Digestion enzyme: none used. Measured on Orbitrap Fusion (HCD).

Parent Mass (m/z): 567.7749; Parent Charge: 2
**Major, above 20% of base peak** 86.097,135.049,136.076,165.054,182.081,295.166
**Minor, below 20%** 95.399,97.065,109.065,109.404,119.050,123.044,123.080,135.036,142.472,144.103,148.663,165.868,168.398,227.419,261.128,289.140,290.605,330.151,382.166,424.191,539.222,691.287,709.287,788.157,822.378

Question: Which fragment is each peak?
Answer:
- y1+, 182.081
- y2+, 295.166
- b2+, 261.128
- b3+, 424.191
- b4+, 539.222
- b6-H2O+, 709.287
- b7-H2O+, 822.378
- imm L/I, 86.097
- imm Y, 136.076

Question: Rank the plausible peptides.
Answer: M(+15.99)LYDTSILY
P(correct): 0.99

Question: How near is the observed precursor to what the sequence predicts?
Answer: theoretical_mz=567.7730; error=+3.3 ppm.

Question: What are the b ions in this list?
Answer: b2, b3 and b4.

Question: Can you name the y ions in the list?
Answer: y1 and y2.

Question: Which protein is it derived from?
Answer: Exosome complex component RRP4 (EXOSC2, Q13868), residues 250 to 258.